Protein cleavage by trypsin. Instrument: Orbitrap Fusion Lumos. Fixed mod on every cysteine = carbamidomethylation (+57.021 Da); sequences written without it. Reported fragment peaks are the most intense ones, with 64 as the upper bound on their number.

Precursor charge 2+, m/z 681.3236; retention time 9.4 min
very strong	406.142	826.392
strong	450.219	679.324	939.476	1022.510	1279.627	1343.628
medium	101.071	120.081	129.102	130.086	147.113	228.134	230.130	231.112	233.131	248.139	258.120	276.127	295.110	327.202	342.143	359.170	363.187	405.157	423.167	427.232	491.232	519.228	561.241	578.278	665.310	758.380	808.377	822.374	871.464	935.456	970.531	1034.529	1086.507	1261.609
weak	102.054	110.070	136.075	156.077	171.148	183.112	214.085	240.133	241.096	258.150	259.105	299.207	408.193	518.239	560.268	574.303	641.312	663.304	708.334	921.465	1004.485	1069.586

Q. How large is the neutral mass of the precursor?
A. Taking the proton mass 1.00728 off the m/z and then multiplying by 2 gives 1360.633 Da.

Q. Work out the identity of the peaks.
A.
- y1, 147.11
- y3, 363.19
- y4, 450.22
- y5, 578.28
- y6, 679.32
- y7, 826.39
- y8, 939.48
- b3, 423.17
- y1-H2O, 129.10
- y1-NH3, 130.09
- y5-H2O, 560.27
- y7-H2O, 808.38
- y8-H2O, 921.47
- y9-CH4SO, 1022.51
- b2-H2O, 258.12
- b2-NH3, 259.11
- b3-CH4SO, 359.17
- b3-H2O, 405.16
- b3-NH3, 406.14
- b4-H2O, 518.24
- b4-NH3, 519.23
- b5-H2O, 665.31
- b8-CH4SO, 935.46
- a1, 101.07
- a2, 248.14
- FM[+15.9949] internal, 295.11
- FM[+15.9949]I internal, 408.19
- imm. E, 102.05
- imm. F, 120.08

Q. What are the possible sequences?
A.
- QFM[+15.9949]IFTQSSEK	0.99

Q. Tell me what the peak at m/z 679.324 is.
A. Identity of m/z 679.324: y6 - the last 6 residues (TQSSEK), charge 1+.